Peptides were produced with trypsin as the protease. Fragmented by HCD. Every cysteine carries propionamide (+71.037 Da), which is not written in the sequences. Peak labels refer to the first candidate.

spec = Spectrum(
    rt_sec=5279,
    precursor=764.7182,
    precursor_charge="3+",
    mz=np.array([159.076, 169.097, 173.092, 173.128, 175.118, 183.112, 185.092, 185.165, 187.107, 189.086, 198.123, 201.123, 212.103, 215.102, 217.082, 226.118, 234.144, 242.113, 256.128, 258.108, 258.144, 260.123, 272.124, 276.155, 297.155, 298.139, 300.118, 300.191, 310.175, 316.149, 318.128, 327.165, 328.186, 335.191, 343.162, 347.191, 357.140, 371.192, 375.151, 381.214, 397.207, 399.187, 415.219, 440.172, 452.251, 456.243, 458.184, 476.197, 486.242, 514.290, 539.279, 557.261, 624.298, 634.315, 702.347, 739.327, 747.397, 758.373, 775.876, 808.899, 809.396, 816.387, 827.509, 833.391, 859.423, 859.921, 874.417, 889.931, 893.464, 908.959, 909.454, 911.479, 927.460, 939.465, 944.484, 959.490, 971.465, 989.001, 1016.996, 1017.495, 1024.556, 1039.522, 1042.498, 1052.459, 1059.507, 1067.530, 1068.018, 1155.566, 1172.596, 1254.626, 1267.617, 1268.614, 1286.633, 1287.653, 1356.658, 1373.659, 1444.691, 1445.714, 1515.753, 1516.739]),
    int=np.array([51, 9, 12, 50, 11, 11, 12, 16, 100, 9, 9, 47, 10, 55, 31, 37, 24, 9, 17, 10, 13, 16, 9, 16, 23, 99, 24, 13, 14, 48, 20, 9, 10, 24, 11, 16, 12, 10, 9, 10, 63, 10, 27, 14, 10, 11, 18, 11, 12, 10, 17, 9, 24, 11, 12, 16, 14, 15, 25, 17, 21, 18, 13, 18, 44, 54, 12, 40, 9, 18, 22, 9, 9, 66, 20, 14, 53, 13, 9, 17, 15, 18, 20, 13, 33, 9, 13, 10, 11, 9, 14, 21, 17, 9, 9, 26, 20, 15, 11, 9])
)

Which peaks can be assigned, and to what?
276.155 y2 | 347.191 y3 | 624.298 y5 | 739.327 y6 | 1052.459 y9 | 775.876 y14^2 | 833.391 y15^2 | 889.931 y16^2 | 939.465 y17^2 | 989.001 y18^2 | 1039.522 y19^2 | 215.102 b2 | 316.149 b3 | 415.219 b4 | 514.290 b5 | 258.144 y2-H2O | 298.139 b3-H2O | 397.207 b4-H2O | 187.107 a2 | 258.108 internal-DAA | 300.191 internal-VTV | 328.186 internal-VID | 371.192 internal-IDAA

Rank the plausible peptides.
DVTVVIDAATVRPTDDYNAEK (almost certain)

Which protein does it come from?
Ycf39 (ycf39, R9ZVF5, Phaeocystis globosa), residues 64 to 84.